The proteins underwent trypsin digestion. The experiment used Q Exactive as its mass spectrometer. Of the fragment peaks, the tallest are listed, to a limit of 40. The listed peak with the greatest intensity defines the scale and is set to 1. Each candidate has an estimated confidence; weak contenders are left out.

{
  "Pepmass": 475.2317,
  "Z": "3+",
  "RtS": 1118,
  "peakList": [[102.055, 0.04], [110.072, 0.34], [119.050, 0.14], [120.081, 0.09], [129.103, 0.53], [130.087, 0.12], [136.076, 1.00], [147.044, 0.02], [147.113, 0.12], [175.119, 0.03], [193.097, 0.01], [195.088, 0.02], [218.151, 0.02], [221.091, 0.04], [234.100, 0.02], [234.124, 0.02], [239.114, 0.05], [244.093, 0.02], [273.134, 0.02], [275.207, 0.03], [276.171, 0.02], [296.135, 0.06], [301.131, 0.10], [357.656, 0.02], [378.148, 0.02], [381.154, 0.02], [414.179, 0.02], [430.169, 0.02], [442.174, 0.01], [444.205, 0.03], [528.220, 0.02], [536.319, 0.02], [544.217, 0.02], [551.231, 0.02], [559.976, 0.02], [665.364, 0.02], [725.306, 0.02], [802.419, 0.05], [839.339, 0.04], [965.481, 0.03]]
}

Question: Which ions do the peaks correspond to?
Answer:
- Y immonium, 136.076
- y1-H2O, 129.103
- H immonium, 110.072
- y1-NH3, 130.087
- y1, 147.113
- HY internal, 301.131
- F immonium, 120.081
- GTH internal, 296.135
- y6, 802.419
- TH internal, 239.114
- E immonium, 102.055
- b2, 221.091
- y7, 965.481
- y2, 275.207
- y4, 536.319
- HENF internal, 528.220
- HY-CO internal, 273.134
- YHE internal, 430.169
- FK internal, 276.171
- y5, 665.364
- EN internal, 244.093
- YHEN internal, 544.217
- HEN internal, 381.154
- a2, 193.097

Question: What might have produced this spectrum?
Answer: YGTHYHENFKK
Certainty: 99%

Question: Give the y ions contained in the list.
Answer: y1, y2, y4, y5, y6 and y7.

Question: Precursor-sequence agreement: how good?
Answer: The theoretical m/z is 475.2300, which gives an error of +3.7 ppm.

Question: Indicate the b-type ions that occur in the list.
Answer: b2.

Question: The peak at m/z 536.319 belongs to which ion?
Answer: What appears at m/z 536.319 is y4, namely the last 4 residues (NFKK), charge 1+.